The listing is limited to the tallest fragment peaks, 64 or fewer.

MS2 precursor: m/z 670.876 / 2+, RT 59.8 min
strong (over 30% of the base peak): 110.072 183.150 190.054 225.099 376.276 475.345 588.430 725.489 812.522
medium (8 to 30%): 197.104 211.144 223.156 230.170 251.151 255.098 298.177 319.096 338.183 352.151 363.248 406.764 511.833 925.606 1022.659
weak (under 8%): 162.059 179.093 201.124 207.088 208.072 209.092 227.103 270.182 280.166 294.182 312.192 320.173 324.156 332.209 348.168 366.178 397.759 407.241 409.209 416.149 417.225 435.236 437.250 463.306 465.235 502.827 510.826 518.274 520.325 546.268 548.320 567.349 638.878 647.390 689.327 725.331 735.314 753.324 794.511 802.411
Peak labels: y1 +K[TMT6plex] (376.276), y2 +V (475.345), y3 +L (588.430), y4 +H (725.489), y4++ (363.248), y5 +S (812.522), y5++ (406.764), y6 +I (925.606), y6++ (463.306), y7 +P (1022.659), y7++ (511.833), b1 +[Acetyl]-M[Oxidation] (190.054), b2 +E (319.096), b3 +P (416.149), b6 +ISH (753.324), y5-H2O (794.511), y5-H2O++ (397.759), y7-H2O++ (502.827), y8-H2O++ (567.349), b2-CH4SO (255.098), b3-CH4SO (352.151), b4-CH4SO (465.235), b6-CH4SO (689.327), b6-H2O (735.314), b7-CH4SO (802.411), a1 (162.059), a6 (725.331), precursor-CH4SO++ (638.878), internal PI-CO (183.150), internal SH-CO (197.104), internal IS (201.124), internal SH-H2O (207.088), internal EP-H2O (209.092), internal PI (211.144), internal HL-CO (223.156), internal SH (225.099), internal EP (227.103), internal HL (251.151), internal PIS-H2O (280.166), internal PIS (298.177), internal ISH-H2O (320.173), internal ISH (338.183), internal PISH (435.236), internal SHLV (437.250), internal PISHL (548.320), internal PISHLV (647.390), immonium H (110.072), whole tag (230.170)
Proposed peptide: [Acetyl]-M[Oxidation]EPISHLVK[TMT6plex]
Reliability: 0.99
Modified residues: acetylation on the N-terminus, oxidation on M1 and a TMT 6/10/11-plex tag on K9; Molecular formula: C57[13C]4H102N13[15N]O17S; Matched intensity: 94%; From protein: CDGSH iron-sulfur domain protein (Cisd, Q9VAM6); Organism: Drosophila melanogaster; Precursor neutral mass: 1339.737 Da; Order not fixed by the main ion series: none

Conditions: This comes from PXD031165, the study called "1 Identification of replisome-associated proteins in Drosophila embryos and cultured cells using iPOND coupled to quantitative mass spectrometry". The biological source of the sample is Drosophila melanogaster. Sample conditions: extract: iPOND streptavidin pull-down of EdU-labelled nascent chromatin; multiplexed conditions: EdU pulse and thymidine chase replicates. The protein sample was treated with trypsin for digestion. Acquired with HCD fragmentation.